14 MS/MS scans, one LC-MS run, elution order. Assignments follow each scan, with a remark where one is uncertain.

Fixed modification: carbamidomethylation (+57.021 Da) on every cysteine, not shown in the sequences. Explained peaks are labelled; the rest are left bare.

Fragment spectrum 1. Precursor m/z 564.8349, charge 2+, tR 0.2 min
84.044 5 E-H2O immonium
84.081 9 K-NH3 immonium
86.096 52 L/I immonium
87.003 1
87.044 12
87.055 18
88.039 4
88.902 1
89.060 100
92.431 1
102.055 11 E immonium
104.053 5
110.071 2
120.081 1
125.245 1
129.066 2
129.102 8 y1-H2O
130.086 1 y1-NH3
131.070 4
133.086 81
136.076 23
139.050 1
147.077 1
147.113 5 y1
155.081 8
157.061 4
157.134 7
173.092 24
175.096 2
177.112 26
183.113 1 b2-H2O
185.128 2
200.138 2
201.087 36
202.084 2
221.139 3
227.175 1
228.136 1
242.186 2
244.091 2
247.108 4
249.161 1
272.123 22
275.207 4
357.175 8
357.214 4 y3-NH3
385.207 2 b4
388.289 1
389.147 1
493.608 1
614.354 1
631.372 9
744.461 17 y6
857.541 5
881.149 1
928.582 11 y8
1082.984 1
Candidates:
1. SLSPKEIVQK (confidence 0.60)

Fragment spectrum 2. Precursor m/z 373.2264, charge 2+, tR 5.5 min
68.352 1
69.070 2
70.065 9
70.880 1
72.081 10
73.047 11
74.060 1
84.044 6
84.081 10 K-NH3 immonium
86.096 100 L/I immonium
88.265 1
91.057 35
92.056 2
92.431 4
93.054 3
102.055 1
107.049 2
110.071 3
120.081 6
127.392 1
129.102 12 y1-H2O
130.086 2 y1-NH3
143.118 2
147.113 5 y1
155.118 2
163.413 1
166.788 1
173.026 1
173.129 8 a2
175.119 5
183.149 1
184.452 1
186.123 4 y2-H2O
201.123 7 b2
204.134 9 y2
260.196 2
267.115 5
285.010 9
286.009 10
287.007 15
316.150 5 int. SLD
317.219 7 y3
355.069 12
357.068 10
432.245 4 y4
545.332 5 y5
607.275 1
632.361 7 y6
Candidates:
1. LSLDLGK (confidence 0.95)
Precursor error: +0.1 ppm
Cleavages seen: 6 of 6
Stretches of unproven order: none

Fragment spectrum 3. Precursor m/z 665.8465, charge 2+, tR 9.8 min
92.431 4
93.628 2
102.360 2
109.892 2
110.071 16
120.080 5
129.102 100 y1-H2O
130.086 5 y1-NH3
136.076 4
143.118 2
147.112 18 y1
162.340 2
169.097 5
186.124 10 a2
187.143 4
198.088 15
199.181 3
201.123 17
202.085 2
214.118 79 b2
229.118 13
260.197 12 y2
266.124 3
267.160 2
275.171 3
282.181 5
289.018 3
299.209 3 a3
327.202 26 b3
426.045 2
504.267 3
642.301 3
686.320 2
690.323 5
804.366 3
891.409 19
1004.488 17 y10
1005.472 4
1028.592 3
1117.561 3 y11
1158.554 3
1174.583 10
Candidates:
1. NVIAEGDEATALK (confidence 0.80)

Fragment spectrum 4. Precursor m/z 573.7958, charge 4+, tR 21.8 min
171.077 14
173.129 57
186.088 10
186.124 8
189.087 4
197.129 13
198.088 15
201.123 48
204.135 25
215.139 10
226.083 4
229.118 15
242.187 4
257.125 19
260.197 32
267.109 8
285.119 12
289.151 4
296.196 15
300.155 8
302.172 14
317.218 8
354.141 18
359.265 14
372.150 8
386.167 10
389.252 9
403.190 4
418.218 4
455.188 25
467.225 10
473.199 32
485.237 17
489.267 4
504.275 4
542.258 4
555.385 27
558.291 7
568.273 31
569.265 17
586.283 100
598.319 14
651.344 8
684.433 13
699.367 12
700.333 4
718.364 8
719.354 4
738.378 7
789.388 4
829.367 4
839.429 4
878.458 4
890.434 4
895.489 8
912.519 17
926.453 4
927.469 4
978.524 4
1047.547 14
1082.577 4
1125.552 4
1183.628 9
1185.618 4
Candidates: unknown

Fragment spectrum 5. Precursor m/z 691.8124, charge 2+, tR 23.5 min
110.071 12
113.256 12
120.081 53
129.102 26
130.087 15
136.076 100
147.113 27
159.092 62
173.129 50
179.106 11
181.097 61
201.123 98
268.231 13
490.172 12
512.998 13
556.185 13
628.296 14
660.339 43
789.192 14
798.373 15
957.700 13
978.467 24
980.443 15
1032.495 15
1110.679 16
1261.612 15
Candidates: no reliable match

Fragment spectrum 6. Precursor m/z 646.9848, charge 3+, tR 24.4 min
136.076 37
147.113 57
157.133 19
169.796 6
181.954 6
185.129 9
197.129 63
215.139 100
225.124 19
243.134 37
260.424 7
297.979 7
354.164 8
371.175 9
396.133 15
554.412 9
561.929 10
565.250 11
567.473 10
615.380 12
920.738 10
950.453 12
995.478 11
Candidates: unknown

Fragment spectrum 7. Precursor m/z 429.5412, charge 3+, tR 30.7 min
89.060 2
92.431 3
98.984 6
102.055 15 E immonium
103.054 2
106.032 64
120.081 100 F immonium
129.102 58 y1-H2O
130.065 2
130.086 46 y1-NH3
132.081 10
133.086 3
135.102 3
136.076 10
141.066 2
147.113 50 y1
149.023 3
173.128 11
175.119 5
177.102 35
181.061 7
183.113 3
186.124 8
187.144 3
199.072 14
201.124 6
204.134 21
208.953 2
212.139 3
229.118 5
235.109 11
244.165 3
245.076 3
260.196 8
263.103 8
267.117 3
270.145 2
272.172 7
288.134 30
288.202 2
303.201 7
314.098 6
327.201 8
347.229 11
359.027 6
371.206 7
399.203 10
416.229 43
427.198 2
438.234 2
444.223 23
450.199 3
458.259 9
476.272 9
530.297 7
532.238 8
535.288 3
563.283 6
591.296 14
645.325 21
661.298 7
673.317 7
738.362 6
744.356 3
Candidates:
1. MQTDGALEFFK (confidence 0.60)

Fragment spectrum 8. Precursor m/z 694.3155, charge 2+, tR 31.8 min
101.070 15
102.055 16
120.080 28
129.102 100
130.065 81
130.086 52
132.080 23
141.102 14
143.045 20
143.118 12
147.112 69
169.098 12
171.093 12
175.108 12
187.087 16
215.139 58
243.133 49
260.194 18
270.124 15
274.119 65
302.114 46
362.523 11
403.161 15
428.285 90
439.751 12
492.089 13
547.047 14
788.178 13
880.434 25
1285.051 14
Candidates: no confident match

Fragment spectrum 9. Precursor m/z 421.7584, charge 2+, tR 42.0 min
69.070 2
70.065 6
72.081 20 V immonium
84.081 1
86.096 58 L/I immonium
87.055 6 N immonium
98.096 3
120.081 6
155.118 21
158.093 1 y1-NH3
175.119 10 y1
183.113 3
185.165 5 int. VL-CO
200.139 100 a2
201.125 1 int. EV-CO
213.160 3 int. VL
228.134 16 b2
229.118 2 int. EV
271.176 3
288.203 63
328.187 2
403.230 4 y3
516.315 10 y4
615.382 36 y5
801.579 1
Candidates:
1. LNVLEVR (confidence 0.85)
Precursor error: +0.1 ppm
Cleavages seen: 4 of 6
Stretches of unproven order: L1-N2, E5-V6

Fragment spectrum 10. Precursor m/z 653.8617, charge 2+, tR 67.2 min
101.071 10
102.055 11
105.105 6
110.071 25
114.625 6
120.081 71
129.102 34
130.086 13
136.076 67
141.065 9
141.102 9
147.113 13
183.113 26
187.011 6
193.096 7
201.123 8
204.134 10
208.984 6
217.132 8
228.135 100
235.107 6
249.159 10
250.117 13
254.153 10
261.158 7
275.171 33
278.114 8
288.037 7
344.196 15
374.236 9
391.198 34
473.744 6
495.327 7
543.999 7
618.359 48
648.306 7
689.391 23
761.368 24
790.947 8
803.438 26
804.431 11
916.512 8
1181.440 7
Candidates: unidentified

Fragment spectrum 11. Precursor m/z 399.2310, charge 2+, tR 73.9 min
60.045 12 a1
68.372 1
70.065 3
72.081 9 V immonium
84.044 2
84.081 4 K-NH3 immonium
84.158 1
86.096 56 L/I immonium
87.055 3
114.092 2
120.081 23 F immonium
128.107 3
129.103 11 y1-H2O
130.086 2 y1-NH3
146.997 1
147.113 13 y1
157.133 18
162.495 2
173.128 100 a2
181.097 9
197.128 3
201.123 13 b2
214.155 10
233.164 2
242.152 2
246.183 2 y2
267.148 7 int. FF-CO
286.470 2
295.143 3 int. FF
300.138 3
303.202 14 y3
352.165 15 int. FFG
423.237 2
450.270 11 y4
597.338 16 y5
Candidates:
1. SLFFGVK (confidence 0.95)
Precursor error: -1.1 ppm
Cleavages seen: 5 of 6
Stretches of unproven order: S1-L2

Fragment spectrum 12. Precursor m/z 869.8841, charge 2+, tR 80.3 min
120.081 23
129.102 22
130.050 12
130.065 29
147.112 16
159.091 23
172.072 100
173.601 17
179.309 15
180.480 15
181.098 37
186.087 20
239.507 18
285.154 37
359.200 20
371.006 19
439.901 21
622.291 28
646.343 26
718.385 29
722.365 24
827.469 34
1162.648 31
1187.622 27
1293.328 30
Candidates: no peptide assigned

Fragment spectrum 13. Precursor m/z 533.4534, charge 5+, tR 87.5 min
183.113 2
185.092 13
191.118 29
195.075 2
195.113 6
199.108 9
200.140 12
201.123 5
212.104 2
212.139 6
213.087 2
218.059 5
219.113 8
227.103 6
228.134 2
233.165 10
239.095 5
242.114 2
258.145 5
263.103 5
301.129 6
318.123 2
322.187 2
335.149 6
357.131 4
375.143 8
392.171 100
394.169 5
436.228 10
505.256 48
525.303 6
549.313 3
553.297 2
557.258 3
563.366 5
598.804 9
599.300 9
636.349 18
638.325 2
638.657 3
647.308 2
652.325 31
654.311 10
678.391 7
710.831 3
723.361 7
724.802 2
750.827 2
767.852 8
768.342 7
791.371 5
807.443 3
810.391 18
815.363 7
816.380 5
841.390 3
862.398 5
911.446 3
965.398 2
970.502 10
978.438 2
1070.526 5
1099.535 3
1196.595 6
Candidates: unknown

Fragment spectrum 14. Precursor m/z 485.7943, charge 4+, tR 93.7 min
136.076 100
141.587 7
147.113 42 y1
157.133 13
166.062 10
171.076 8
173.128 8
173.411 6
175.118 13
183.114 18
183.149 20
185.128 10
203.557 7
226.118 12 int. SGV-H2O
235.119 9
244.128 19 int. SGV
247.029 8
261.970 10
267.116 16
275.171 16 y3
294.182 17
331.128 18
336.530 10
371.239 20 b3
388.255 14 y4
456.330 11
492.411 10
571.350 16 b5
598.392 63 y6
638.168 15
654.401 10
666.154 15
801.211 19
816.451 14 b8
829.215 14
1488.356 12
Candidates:
1. RITISTSGVADKIPILAGK (confidence 0.90)
Precursor error: +0.8 ppm
Cleavages seen: 7 of 18
Stretches of unproven order: R1-T3, I4-S5, T6-G8, V9-I13, P14-I15, A17-G18

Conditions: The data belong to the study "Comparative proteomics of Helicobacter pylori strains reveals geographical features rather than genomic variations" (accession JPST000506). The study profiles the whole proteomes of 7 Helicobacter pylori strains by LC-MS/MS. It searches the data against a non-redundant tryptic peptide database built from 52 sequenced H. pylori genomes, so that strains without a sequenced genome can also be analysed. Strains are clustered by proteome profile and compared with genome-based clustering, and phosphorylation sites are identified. Digestion protease: trypsin.